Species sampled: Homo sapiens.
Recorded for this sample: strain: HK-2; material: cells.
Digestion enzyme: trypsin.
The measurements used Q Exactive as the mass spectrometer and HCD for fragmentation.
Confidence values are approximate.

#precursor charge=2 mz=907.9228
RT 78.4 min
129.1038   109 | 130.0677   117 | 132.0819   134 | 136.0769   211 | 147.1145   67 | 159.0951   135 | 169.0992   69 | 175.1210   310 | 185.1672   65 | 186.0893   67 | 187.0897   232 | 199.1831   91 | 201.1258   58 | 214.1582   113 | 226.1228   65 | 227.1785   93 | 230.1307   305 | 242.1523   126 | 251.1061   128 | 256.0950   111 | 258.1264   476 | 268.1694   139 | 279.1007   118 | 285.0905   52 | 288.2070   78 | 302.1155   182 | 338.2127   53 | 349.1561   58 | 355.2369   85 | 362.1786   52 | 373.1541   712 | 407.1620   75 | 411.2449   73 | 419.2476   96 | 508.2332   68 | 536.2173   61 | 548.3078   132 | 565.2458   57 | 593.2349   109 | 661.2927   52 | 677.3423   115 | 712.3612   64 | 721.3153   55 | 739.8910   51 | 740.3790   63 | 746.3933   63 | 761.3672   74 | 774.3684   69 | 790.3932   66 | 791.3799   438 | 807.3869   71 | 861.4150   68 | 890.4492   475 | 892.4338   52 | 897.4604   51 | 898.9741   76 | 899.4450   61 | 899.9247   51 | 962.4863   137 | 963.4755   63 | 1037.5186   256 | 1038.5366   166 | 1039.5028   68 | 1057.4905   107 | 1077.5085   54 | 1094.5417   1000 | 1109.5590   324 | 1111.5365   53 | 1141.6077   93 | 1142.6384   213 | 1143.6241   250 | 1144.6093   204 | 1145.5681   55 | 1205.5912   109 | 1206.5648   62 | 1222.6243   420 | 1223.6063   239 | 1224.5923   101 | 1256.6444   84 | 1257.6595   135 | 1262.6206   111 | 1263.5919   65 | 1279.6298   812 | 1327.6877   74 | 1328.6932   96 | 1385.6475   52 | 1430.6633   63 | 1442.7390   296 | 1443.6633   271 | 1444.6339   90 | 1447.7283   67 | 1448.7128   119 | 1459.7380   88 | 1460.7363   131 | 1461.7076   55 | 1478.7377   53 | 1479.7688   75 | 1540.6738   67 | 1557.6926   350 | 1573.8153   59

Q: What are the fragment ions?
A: {"y1 +R": 175.1210, "y2 +I": 288.2070, "y3 +M": 419.2476, "y5 +EE": 677.3423, "y6 +N": 791.3799, "y7 +V": 890.4492, "y8 +F": 1037.5186, "y9 +G": 1094.5417, "y11 +GQ": 1279.6298, "b2 +AW": 258.1264, "b3 +D": 373.1541, "b4 +Y": 536.2173, "y9-NH3": 1077.5085, "a2": 230.1307, "int(GQ)": 186.0893, "int(DY-CO)": 251.1061, "int(DY)": 279.1007, "int(WD)": 302.1155, "int(YGQ)": 349.1561, "Imm-Y": 136.0769, "Imm-W": 159.0951}

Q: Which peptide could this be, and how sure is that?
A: AWDYGQGFVNEEMIR (99%)

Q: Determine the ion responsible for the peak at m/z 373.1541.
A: The ion b3 gives the peak at m/z 373.1541; it corresponds to the first 3 residues (AWD), charge 1+.